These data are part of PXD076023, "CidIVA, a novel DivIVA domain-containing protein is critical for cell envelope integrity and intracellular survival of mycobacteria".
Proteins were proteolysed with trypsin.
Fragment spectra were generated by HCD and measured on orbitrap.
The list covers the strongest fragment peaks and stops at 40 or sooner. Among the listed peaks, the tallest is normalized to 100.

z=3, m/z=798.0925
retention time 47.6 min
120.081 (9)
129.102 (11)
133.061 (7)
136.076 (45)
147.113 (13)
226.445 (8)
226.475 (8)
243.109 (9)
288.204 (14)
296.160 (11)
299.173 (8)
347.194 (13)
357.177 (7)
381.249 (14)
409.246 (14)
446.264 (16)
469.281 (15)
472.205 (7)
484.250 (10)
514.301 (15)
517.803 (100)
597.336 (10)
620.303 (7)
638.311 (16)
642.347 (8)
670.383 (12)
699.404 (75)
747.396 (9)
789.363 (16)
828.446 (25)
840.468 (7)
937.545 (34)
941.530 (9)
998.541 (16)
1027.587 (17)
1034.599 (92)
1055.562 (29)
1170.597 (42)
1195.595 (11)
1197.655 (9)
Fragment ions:
517.803: y10++
1034.599: y10
136.076: immonium Y
937.545: y9
514.301: y4
469.281: y9++
288.204: y2
670.383: y6
1195.595: b12
484.250: b5
597.336: b6
243.109: int. QN
1197.655: y11
299.173: b3
357.177: int. IADG
Proposed peptide: VAQNAIADGINQYPPGLGVPELR (prob. 0.90)
Mods: none
Chemical formula: C106H170N30O33
Backbone bonds with an ion: 9 of 22
Observed mass: 2391.256 Da
Residues whose order the peaks leave open: V1-Q3, N4-A5, A7-Q12, P15-L17, G18-V19, P20-E21, L22-R23